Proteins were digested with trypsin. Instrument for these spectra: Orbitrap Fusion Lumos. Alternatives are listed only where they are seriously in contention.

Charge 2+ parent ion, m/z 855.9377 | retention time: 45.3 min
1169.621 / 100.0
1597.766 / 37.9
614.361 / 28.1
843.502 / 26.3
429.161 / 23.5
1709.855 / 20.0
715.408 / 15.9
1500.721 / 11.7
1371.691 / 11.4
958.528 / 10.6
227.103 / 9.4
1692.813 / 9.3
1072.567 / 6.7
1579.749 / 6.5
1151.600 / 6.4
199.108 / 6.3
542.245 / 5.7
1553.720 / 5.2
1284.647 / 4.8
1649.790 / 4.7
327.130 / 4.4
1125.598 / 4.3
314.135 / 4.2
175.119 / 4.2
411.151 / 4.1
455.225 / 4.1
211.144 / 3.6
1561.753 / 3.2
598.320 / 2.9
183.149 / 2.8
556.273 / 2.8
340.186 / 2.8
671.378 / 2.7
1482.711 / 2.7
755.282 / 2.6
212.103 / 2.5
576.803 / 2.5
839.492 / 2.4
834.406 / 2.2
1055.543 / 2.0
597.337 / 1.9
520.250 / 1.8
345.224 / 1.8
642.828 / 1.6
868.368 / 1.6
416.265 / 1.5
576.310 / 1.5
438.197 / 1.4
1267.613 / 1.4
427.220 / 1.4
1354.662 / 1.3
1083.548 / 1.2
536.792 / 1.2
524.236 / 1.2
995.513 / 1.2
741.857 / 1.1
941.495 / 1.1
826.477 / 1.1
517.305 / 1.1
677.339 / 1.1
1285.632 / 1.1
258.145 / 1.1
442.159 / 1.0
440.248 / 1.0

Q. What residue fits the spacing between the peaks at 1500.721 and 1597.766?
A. Gap of 97.045 observed, consistent with residue mass 97.053 for proline (P).

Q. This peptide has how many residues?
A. It contains 16 residues.

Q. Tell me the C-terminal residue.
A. R, arginine.

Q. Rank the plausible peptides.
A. IPESDPNDKTPTAGLR [0.99]

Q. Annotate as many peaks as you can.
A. 175.119 is y1; 183.149 is a2; 199.108 is internal TP; 211.144 is b2; 212.103 is internal PN; 227.103 is internal PE; 314.135 is internal PES; 327.130 is internal DPN; 340.186 is b3; 345.224 is y3; 416.265 is y4; 427.220 is b4; 429.161 is internal PESD; 440.248 is internal PTAGL; 442.159 is internal DPND; 455.225 is internal PNDK; 517.305 is y5; 524.236 is b5-18; 536.792 is y10^2; 542.245 is b5; 556.273 is internal PNDKT; 576.310 is y11-18^2; 576.803 is y11-17^2; 597.337 is y6-17; 614.361 is y6; 642.828 is y12^2; 677.339 is y13-18^2; 715.408 is y7; 741.857 is y14-18^2; 826.477 is y8-17; 843.502 is y8; 868.368 is b8; 941.495 is y9-17; 958.528 is y9; 1055.543 is y10-17; 1072.567 is y10; 1151.600 is y11-18; 1169.621 is y11; 1267.613 is y12-17; 1284.647 is y12; 1354.662 is y13-17; 1371.691 is y13; 1482.711 is y14-18; 1500.721 is y14; 1579.749 is y15-18; 1597.766 is y15

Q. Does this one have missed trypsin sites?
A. 1 in total, after K9.

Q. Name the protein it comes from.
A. Uncharacterized protein (g.36271, A0A1B6FEU9, Cuerna arida), residues 69 to 84 (other genes whose proteins hold it: 1).

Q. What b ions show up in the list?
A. b2, b3, b4, b5 and b8.

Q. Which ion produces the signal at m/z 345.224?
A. Peak at m/z 345.224, assigned y3: the last 3 residues (GLR), charge 1+.